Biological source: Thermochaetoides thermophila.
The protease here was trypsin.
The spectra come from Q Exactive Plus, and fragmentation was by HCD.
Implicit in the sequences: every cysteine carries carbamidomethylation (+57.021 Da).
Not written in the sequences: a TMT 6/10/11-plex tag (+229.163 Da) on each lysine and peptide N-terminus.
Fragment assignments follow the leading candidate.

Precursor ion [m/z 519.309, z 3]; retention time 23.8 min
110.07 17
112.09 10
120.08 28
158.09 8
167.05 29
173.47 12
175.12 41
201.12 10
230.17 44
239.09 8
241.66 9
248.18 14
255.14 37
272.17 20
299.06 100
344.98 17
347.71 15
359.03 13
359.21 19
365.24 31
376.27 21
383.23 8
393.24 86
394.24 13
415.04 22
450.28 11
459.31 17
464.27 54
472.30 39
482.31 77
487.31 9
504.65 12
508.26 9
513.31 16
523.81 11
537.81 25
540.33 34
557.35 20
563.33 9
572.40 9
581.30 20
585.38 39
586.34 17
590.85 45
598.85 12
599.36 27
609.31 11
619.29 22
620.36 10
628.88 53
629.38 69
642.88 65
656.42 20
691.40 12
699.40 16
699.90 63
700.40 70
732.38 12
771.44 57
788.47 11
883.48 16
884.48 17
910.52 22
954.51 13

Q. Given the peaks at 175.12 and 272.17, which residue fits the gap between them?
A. A residue mass of 97.05, that of proline (P), matches the observed gap of 97.05.

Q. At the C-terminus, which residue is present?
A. Arginine, symbol R.

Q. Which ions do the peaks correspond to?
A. 175.12 is y1 | 272.17 is y2 | 482.31 is y4 | 241.66 is y4++ | 629.38 is y5 | 393.24 is y6++ | 599.36 is y10++ | 359.21 is b1 | 472.30 is b2 | 585.38 is b3 | 656.42 is b4 | 771.44 is b5 | 464.27 is b6++ | 537.81 is b7++ | 586.34 is b8++ | 642.88 is b9++ | 691.40 is b10++ | 158.09 is y1-NH3 | 255.14 is y2-NH3 | 883.48 is y7-NH3 | 954.51 is y8-NH3 | 910.52 is b6-NH3 | 513.31 is parent-H2O+++ | 112.09 is imm(R-NH3) | 120.08 is imm(F) | 230.17 is whole tag | 884.48 is y7-NH3 13C

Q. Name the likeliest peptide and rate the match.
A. {"ELIADRFPLPR": "high"}

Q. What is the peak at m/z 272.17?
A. The peak at m/z 272.17 is y2: the last 2 residues (PR), charge 1+.

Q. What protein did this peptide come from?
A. Protein transport protein SEC23 (CTHT_0066370, G0SGH7, Chaetomium thermophilum), residues 698 to 708.

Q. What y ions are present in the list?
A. y1, y2, y4, y5, y6 and y10.